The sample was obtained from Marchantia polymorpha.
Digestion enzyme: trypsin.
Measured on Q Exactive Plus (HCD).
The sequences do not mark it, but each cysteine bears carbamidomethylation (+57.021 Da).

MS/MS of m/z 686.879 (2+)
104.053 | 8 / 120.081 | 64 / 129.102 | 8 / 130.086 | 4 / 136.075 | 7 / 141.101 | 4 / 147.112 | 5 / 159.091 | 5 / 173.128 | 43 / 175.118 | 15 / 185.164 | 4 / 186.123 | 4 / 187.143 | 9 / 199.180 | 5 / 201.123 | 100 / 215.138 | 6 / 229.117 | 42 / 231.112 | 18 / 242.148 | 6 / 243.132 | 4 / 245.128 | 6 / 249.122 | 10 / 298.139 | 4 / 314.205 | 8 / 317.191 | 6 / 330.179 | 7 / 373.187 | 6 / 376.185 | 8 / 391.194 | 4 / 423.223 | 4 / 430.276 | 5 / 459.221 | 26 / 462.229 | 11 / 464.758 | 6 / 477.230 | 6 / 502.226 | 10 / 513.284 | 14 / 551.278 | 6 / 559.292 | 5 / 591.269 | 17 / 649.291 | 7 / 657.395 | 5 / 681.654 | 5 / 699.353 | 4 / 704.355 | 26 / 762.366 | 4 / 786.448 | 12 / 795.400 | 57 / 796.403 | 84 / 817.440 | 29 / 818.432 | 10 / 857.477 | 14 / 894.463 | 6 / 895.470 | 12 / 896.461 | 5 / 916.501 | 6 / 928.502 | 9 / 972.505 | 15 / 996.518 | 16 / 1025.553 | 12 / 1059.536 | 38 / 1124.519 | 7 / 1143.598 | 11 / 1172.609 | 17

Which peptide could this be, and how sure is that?
  SILSDAENLLAAR (90%)

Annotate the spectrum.
y1 +R	175.118
y3 +AA	317.191
y4 +L	430.276
y6 +NL	657.395
y7 +E	786.448
y8 +A	857.477
y9 +D	972.505
y10 +S	1059.536
y11 +L	1172.609
b2 +SI	201.123
b3 +L	314.205
a2	173.128

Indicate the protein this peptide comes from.
BIG2 domain-containing protein (AXG93_1130s1490, A0A176VJE1), residues 970 to 982 (shared; other genes: 1).

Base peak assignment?
Peak at m/z 201.123, assigned b2: the first 2 residues (SI), charge 1+.

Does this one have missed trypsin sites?
The peptide contains none.

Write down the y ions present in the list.
y1, y3, y4, y6, y7, y8, y9, y10 and y11.